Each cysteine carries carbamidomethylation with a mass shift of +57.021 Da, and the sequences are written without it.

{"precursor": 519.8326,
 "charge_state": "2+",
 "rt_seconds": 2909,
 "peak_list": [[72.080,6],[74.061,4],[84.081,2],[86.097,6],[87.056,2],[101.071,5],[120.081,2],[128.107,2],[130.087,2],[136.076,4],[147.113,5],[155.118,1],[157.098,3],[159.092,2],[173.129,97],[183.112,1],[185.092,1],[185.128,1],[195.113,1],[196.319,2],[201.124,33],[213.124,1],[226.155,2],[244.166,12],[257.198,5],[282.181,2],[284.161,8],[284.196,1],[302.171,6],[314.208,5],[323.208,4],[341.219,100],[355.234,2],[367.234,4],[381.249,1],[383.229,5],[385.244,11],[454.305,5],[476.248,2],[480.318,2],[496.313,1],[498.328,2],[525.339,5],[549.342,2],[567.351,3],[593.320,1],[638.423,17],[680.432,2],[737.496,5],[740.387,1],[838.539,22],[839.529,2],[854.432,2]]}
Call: TVTVLAIPPK, probability 0.99
Mods: none | Chemical formula: C49H87N11O13 | Calculated mass: 1037.6485 Da | Intensity explained: 88% | Cleavages seen: 8 of 9 | Organism: Sordaria macrospora | Stretches of unproven order: T1-V2
Peak identities: 341.219 y3; 173.129 a2; 201.124 b2; 838.539 y8; 638.423 y6; 244.166 y2; 385.244 int TVLA; 284.161 b3-H2O; 86.097 immonium L/I; 302.171 b3; 72.080 immonium V; 737.496 y7; 454.305 y4; 147.113 y1; 383.229 b4-H2O; 314.208 int TVL; 525.339 y5; 323.208 y3-H2O; 74.061 a1; 567.351 b6-H2O; 680.432 b7-H2O; 130.087 y1-NH3; 84.081 immonium K-NH3; 282.181 int AIP; 226.155 y2-H2O; 284.196 int VLA; 195.113 int PP; 496.313 b5-H2O; 185.128 int LA; 183.112 b2-H2O

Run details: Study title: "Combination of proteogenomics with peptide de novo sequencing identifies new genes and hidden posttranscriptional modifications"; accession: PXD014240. Derived from Sordaria macrospora. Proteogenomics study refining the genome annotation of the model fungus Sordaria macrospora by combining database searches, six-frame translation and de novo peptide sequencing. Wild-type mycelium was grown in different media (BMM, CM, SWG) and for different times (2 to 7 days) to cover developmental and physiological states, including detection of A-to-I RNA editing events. The sample: strain: R19027 (wild type); genotype: wild type; genome: PRJNA391581; material: mycelium; time: 7 days; medium: BMM liquid medium; method: trypsin digestion, pH 8. Proteins were cut into peptides with trypsin.